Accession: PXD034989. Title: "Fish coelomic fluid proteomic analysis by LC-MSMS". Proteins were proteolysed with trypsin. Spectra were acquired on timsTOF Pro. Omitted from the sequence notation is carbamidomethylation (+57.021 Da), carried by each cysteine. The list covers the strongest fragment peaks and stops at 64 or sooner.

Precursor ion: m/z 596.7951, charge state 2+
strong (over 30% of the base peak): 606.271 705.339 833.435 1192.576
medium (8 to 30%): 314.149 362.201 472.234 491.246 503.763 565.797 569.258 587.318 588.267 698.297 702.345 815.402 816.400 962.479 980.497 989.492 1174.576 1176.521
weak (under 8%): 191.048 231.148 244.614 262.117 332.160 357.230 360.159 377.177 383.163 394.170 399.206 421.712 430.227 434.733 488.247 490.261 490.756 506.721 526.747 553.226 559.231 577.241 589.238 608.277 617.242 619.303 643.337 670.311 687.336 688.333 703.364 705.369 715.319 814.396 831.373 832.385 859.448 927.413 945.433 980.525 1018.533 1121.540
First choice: LMDKVDEGGTK 0.60; else LMDKDVEGGTK 0.15; else other 0.25
Two adjacent residues could be the other way round.
Peak assignments (best match):
y7: 705.34
y8: 833.44
parent: 1192.58
y6: 606.27
y5: 491.25
b6: 702.35
b5: 587.32
y8-NH3: 816.40
y6-H2O: 588.27
y4: 362.20
b3: 360.16
y6-NH3: 589.24
y7-H2O: 687.34
b9: 945.43
b9-H2O: 927.41
a3: 332.16
b4: 488.25